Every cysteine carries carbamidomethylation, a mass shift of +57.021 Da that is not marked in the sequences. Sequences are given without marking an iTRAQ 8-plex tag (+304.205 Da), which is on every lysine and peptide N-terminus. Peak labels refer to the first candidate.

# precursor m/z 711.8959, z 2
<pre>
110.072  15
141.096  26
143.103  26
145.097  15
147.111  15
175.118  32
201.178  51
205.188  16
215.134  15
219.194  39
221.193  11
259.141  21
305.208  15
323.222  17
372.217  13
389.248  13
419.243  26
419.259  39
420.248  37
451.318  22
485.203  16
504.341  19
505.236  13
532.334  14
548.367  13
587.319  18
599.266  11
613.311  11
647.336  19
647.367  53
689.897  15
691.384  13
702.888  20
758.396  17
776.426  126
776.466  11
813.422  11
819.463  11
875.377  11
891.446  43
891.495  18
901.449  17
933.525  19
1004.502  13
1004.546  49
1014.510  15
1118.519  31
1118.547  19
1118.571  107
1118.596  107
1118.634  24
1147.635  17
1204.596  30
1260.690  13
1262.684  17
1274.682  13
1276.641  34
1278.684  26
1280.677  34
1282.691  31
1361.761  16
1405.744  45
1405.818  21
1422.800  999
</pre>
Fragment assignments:
y1	175.118
y3	389.248
y7	776.426
y8	891.446
y9	1004.546
b1	419.259
b2	532.334
b3	647.367
b5	819.463
b8	1147.635
y2-NH3	259.141
y3-NH3	372.217
y5-NH3	587.319
a2	504.341
precursor-H2O²⁺	702.888
Proposed sequence: NIDTANTLTR
How sure: secure, 99%
Modified residues: only the fixed ones
Error: -0.6 ppm
Share of listed intensity explained: 18%
Bond coverage: 7 of 9
Observed mass: 1421.777 Da

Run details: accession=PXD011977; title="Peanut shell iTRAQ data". The analysed material came from Arachis hypogaea. Recorded for this sample: run type: fraction series; material: shell; extract: high-pH reversed-phase peptide fraction; itraq channels: mixed treatment conditions. The protease used was trypsin. MS/MS acquired on TripleTOF 5600.